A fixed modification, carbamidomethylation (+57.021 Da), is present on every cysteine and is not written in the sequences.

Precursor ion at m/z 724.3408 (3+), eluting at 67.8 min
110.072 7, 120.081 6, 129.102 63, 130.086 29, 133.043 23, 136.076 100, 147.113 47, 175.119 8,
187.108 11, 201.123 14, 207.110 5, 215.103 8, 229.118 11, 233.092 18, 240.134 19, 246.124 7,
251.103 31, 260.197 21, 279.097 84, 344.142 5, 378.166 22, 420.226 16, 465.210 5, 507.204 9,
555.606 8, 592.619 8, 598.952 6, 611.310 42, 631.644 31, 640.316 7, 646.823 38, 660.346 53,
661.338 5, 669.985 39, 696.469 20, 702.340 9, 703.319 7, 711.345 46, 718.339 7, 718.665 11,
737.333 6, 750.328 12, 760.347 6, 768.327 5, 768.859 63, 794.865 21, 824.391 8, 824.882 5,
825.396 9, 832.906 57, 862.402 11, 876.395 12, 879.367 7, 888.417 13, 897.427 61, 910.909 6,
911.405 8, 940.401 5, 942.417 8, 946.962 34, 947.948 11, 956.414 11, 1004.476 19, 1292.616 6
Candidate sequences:
- YDVEKDEPVRDANGYCIK (confidence 99%)
Modifications: only the fixed ones | Share of listed intensity explained: 78% | Taxon: Mus musculus | Neutral mass: 2170.001 Da | Order not fixed by the main ion series: P8-D11, A12-N13
Fragment matches: 147.113: y1; 260.197: y2; 420.226: y3; 640.316: y5; 825.396: y7; 646.823: y11^2; 711.345: y12^2; 768.859: y13^2; 832.906: y14^2; 897.427: y15^2; 946.962: y16^2; 631.644: y16^3; 1004.476: y17^2; 669.985: y17^3; 279.097: b2; 378.166: b3; 507.204: b4; 750.328: b6; 879.367: b7; 794.865: b14^2; 876.395: b15^2; 956.414: b16^2; 129.102: y1-H2O; 130.086: y1-NH3; 737.333: y6-NH3; 702.340: y12-H2O^2; 760.347: y13-NH3^2; 824.391: y14-NH3^2; 888.417: y15-H2O^2; 251.103: a2; 718.339: p-H2O^3; 718.665: p-NH3^3; 187.108: internal-DV-CO; 201.123: internal-VE-CO; 215.103: internal-DV; 229.118: internal-VE; 133.043: imm(C(cam)); 136.076: imm(Y)

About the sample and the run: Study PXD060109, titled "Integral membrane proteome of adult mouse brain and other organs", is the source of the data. organism=Mus musculus. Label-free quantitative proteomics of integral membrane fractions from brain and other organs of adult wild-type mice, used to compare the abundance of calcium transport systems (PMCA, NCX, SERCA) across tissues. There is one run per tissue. Cleaved with trypsin.